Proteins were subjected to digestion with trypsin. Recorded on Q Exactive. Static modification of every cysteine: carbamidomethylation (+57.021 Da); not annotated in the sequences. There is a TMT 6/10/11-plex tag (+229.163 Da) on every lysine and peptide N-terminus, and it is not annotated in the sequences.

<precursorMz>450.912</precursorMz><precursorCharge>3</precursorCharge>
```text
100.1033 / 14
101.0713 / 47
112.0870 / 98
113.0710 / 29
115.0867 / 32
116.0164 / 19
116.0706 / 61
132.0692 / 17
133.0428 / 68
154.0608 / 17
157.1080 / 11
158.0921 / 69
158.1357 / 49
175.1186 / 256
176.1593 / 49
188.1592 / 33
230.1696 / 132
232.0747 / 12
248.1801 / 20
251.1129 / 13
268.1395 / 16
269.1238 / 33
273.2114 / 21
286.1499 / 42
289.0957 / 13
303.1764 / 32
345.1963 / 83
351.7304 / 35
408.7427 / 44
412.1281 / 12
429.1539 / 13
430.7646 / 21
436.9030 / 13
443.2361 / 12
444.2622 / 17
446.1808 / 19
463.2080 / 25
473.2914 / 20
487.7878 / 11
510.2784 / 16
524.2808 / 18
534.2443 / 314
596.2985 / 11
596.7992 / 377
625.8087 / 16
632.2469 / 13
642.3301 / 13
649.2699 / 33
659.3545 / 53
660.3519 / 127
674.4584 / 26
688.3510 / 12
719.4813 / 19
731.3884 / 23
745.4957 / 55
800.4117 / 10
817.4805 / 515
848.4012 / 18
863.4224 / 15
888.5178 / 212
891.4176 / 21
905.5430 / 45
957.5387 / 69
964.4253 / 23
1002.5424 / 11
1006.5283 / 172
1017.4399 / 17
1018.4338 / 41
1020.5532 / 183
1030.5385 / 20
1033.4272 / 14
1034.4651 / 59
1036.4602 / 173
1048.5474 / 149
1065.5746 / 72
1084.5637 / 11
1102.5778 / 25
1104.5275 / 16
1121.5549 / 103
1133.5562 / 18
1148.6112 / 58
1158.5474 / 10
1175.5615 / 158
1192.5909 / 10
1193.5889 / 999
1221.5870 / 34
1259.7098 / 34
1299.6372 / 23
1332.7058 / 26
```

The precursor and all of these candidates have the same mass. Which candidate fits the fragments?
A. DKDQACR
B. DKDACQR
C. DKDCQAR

It's B: DKDACQR. Ion types: b and y; matched: 7 for A, 11 for B and 7 for C.

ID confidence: high, 99%
Peak assignments: {"Imm-Q": 101.0713, "Imm-R-NH3": 112.0870, "Imm-C(cam)": 133.0428, "y1-H2O": 157.1080, "y1-NH3": 158.0921, "y1": 175.1186, "tag ion": 230.1696, "y2-NH3": 286.1499, "y2": 303.1764, "b1": 345.1963, "b2^2": 351.7304, "y3-NH3": 446.1808, "y3": 463.2080, "y4": 534.2443, "y5-NH3": 632.2469, "y5": 649.2699, "a2": 674.4584, "b3": 817.4805, "b4": 888.5178, "y6": 1006.5283, "a5": 1020.5532, "b5-H2O": 1030.5385, "b5": 1048.5474}